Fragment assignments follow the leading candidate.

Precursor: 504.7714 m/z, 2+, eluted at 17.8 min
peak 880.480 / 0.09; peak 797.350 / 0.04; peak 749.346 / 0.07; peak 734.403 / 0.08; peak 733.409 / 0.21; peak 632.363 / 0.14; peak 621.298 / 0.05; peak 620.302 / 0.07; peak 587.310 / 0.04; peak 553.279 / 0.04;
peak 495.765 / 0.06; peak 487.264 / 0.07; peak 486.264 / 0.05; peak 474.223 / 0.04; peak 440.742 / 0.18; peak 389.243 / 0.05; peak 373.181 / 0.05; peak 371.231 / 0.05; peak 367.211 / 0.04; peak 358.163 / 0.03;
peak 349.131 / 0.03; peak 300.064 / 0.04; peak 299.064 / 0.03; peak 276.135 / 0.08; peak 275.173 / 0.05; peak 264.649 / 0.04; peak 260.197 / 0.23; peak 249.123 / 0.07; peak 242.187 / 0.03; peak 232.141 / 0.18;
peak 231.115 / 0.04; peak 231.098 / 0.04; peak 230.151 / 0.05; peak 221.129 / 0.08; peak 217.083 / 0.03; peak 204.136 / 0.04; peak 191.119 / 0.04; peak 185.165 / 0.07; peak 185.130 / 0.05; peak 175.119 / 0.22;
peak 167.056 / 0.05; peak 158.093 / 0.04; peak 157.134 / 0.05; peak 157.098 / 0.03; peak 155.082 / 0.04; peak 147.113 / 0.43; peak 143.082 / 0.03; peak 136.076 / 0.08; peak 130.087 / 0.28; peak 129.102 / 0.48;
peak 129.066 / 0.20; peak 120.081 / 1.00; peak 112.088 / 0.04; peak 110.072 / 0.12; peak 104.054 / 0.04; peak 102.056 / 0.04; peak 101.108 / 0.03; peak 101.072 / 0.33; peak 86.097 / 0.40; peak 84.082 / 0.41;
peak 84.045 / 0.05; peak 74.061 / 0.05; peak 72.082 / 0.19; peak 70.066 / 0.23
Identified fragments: 74.061 -> imm(T), 84.045 -> imm(E-H2O), 84.082 -> imm(K-NH3), 86.097 -> imm(L/I), 101.072 -> a2, 101.108 -> imm(K), 102.056 -> imm(E), 120.081 -> imm(F), 129.066 -> b2, 129.102 -> y1-H2O, 130.087 -> y1-NH3, 147.113 -> y1, 221.129 -> int FT-CO, 230.151 -> int TK, 231.115 -> int FT-H2O, 242.187 -> y2-H2O, 249.123 -> int FT, 260.197 -> y2, 276.135 -> b3, 358.163 -> int DEL, 367.211 -> y6++, 371.231 -> y3-H2O, 389.243 -> y3, 440.742 -> y7++, 474.223 -> int TKDE, 487.264 -> b5-H2O, 495.765 -> parent-H2O++, 620.302 -> b6, 632.363 -> y5, 733.409 -> y6, 749.346 -> b7, 880.480 -> y7
Best hit: GAFTKDELK - near certain, 99%
Modifications: none; Chemical formula: C45H73N11O15; Error: -0.5 ppm; Cleavages seen: 6 of 8; Protein match: D-alanine--D-alanine ligase (ddl, Q1D0T3); Observed mass: 1007.528 Da

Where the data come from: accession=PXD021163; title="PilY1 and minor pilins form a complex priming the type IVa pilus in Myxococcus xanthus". The sample under study is from Myxococcus xanthus DK 1622. Experimental condition: strain: DK1622 derivative. Proteins were proteolysed with trypsin. The instrument was Q Exactive.